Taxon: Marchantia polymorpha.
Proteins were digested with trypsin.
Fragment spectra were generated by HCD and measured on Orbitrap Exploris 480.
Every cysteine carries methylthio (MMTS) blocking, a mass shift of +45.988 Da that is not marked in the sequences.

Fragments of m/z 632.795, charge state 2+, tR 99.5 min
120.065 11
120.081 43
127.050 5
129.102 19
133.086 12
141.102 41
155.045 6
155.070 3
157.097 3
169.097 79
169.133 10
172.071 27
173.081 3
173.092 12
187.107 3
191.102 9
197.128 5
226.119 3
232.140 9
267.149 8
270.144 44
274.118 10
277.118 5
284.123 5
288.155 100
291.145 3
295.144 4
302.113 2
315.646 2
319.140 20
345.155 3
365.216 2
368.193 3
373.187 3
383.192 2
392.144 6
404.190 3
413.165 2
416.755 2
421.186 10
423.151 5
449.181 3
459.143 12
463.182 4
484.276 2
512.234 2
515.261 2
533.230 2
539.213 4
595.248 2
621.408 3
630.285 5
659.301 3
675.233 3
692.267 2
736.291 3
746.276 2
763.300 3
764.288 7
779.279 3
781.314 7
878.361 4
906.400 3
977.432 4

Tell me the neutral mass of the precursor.
1263.575 Da; that is (m/z − 1.00728) times 2.

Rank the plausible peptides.
GNFFEDAPVPAT, probability 99%

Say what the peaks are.
120.065 -> y1; 191.102 -> y2; 288.155 -> y3; 484.276 -> y5; 172.071 -> b2; 319.140 -> b3; 595.248 -> b5; 781.314 -> b7; 878.361 -> b8; 977.432 -> b9; 173.092 -> y2-H2O; 270.144 -> y3-H2O; 155.045 -> b2-NH3; 302.113 -> b3-NH3; 449.181 -> b4-NH3; 692.267 -> b6-H2O; 763.300 -> b7-H2O; 764.288 -> b7-NH3; 291.145 -> a3; 141.102 -> int(AP-CO); 169.097 -> int(AP); 169.133 -> int(PV-CO); 197.128 -> int(PV); 267.149 -> int(FF-CO); 277.118 -> int(FE); 284.123 -> int(DAP); 295.144 -> int(FF); 365.216 -> int(APVP); 383.192 -> int(DAPV); 392.144 -> int(FED); 413.165 -> int(EDAP); 463.182 -> int(FEDA); 539.213 -> int(FFED); 120.081 -> imm(F)

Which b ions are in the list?
b2, b3, b5, b7, b8 and b9.

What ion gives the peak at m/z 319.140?
m/z: 319.140 | Ion: b3 | Description: the first 3 residues (GNF), charge 1+

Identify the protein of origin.
Ribulose bisphosphate carboxylase/oxygenase activase, chloroplastic (Mp_3g03990, A0AAF6AX84), residues 434 to 445.

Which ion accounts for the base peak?
Peak m/z 288.155 -> y3: the last 3 residues (PAT), charge 1+.